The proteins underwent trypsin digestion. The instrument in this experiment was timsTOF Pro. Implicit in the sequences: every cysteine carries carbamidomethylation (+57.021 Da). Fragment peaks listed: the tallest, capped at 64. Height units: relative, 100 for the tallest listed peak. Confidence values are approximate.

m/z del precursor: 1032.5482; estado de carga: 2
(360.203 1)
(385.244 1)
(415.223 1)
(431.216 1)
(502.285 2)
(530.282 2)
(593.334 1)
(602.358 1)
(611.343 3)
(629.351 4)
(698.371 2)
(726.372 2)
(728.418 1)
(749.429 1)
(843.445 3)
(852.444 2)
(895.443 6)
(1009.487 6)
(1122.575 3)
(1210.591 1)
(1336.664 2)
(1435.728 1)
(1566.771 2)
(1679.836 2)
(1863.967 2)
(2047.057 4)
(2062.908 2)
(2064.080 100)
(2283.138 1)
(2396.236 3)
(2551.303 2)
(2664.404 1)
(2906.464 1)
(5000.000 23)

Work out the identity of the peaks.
[(2064.080, "p"), (1009.487, "y(8)"), (895.443, "y(7)"), (629.351, "b(6)"), (1122.575, "y(9)"), (611.343, "b(6)-H2O"), (843.445, "b(8)"), (530.282, "b(5)"), (1336.664, "y(11)"), (502.285, "a(5)"), (431.216, "b(4)"), (1435.728, "y(12)"), (728.418, "b(7)"), (360.203, "y(3)")]

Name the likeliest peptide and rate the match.
TISEVVVDVLNPFYQANR
Reliability: 99%

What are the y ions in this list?
y3, y7, y8, y9, y11 and y12.